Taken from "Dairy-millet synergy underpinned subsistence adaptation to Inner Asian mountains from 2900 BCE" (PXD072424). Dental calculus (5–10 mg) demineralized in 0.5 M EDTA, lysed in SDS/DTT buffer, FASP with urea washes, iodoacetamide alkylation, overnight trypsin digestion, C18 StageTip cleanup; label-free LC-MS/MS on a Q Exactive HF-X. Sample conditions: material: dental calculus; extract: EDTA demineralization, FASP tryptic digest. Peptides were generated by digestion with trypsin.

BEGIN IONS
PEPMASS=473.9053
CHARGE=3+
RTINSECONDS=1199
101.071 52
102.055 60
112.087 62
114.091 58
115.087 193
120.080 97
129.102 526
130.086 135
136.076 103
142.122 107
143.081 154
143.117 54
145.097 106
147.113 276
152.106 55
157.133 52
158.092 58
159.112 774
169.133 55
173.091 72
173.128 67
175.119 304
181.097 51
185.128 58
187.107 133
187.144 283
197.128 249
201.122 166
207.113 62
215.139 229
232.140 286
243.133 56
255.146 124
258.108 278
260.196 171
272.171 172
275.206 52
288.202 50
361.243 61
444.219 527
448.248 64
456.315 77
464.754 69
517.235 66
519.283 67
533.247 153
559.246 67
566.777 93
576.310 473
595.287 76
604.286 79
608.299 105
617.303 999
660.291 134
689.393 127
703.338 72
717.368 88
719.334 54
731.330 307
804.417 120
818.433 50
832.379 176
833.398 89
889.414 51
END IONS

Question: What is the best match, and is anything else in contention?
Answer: SVTSRGDLATC(+57.02)PR 99%

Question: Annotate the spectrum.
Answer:
ion	m/z
y11^2+	617.303
a2	159.112
y1	175.119
y2	272.171
y4	533.247
b2	187.107
y2-NH3	255.146
y11-H2O^2+	608.299
y10^2+	566.777
y6	717.368
y5	604.286
b7	703.338
imm. R-NH3	112.087
y1-NH3	158.092
y8	889.414

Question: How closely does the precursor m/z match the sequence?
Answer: Calculation gives m/z 473.9051, hence an error of +0.3 ppm.

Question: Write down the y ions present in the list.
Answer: y1, y2, y4, y5, y6, y8, y10 and y11.

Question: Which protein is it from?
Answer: Resistin (RETN, Q9HD89), residues 53 to 65.